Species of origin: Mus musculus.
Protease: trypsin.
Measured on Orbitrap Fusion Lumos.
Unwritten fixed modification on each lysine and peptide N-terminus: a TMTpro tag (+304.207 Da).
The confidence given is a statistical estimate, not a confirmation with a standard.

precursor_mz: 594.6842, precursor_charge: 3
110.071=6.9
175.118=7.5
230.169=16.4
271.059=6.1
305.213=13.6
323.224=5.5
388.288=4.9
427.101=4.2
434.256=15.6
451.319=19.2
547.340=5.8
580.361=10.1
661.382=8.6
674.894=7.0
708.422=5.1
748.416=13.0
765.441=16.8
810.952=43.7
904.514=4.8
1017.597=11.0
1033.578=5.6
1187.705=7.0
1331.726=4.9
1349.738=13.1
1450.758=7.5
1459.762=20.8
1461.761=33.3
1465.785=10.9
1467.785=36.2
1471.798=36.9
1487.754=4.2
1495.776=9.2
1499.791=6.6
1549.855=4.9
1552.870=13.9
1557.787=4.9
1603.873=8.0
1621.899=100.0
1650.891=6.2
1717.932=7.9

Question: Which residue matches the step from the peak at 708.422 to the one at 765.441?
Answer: Taking the difference yields 57.019, in agreement with glycine (G), residue mass 57.021.

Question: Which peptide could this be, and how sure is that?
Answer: EINSLRGQEK
Probability correct: 99%

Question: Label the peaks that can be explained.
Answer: 305.21 whole tag; 434.26 b1; 451.32 y1; 547.34 b2; 580.36 y2; 661.38 b3; 674.89 y9^2+; 708.42 y3; 748.42 b4; 765.44 y4; 904.51 y5-17; 1017.60 b6; 1331.73 b9

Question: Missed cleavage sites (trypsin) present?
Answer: Number missed: 1, directly after R6.

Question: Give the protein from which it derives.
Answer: E3 SUMO-protein ligase RanBP2 (Ranbp2, Q9ERU9), residues 558 to 567.

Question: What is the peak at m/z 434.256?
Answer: Identity of m/z 434.256: b1 - the first residue (E), charge 1+.

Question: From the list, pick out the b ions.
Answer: b1, b2, b3, b4, b6 and b9.